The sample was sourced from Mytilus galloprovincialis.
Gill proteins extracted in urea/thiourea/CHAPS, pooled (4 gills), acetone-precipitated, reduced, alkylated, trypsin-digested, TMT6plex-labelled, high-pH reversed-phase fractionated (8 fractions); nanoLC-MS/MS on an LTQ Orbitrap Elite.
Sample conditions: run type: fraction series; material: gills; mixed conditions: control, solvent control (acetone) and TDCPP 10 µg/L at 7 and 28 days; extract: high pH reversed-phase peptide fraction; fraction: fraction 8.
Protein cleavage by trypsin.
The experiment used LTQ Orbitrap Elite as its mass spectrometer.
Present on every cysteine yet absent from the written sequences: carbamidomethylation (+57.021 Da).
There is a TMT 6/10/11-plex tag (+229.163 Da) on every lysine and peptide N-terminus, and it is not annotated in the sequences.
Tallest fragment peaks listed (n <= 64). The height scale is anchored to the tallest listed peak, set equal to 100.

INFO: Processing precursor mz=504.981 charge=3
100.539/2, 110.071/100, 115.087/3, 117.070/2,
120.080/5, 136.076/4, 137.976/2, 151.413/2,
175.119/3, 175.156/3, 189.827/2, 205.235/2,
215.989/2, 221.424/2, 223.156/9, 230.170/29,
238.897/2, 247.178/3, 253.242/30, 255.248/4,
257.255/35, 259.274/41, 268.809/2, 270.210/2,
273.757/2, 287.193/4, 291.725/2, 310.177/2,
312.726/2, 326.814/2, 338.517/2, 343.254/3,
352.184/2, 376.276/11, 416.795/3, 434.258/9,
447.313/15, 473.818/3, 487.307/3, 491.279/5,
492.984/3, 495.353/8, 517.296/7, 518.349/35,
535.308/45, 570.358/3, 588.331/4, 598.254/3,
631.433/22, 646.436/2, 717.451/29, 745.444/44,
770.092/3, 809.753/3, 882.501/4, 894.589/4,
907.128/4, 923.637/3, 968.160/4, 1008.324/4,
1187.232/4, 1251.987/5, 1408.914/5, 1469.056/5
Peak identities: y1 at 376.276, y2 at 447.313, y3 at 518.349, y4 at 631.433, b1 at 287.193, b2 at 434.258, b3 at 535.308, b5 at 745.444, b6 at 882.501, b3-H2O at 517.296, a5 at 717.451, imm H at 110.071, imm F at 120.080, intact tag at 230.170
Best hit: GFTPLHIAAK - very strong, 99%
Modified residues: only the fixed ones
Calculated monoisotopic mass: 1511.9230 Da
Matched intensity: 58%
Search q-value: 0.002
Protein match: Ankyrin (MGAL_10B052103, A0A8B6H9A3)
Taxon: Mytilus galloprovincialis
Observed mass: 1511.921 Da
Stretches of unproven order: P4-L5